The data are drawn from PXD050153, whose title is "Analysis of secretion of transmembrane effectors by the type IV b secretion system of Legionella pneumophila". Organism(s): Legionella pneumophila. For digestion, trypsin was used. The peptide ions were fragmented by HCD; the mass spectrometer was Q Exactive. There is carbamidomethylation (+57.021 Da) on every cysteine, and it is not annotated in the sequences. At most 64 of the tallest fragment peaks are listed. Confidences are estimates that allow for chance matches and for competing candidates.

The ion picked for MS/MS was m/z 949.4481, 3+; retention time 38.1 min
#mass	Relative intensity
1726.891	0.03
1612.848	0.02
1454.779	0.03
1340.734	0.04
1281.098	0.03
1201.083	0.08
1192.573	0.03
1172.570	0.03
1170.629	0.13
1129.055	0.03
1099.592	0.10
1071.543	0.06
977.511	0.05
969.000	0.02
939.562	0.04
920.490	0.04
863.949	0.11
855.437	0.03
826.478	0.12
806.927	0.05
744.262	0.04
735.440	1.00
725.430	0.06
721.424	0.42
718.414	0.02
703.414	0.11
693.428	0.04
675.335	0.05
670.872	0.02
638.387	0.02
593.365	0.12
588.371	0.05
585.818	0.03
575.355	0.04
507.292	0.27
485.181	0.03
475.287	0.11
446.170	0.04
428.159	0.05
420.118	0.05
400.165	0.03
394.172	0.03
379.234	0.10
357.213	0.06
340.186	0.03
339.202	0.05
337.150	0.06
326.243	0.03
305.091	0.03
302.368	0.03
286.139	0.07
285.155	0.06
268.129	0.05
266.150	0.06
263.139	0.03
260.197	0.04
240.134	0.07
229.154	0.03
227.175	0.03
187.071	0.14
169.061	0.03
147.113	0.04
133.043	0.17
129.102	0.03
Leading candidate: EGVCGSDGMNINGTNGLACITHISQLK
Confidence in the match: 0.50
Also possible: EGVCGSDGMNINGTNGLACITHLSQLK (0.50)
The sequence fits with Ile and with Leu.
Peak labels, assuming the first:
- 147.11: y1
- 260.20: y2
- 475.29: y4
- 588.37: y5
- 725.43: y6
- 826.48: y7
- 939.56: y8
- 1099.59: y9
- 1170.63: y10
- 585.82: y10^2
- 1340.73: y12
- 670.87: y12^2
- 1454.78: y13
- 1612.85: y15
- 806.93: y15^2
- 1726.89: y16
- 863.95: y16^2
- 920.49: y17^2
- 977.51: y18^2
- 1071.54: y20^2
- 1129.06: y21^2
- 1172.57: y22^2
- 1201.08: y23^2
- 1281.10: y24^2
- 187.07: b2
- 286.14: b3
- 446.17: b4
- 129.10: y1-H2O
- 855.44: y16-NH3^2
- 969.00: y18-NH3^2
- 1192.57: y23-NH3^2
- 169.06: b2-H2O
- 268.13: b3-H2O
- 428.16: b4-H2O
- 485.18: b5-H2O
- 744.26: b8-H2O
- 285.16: int. ING
- 305.09: int. CGS
- 420.12: int. CGSD
- 133.04: C(cam) immonium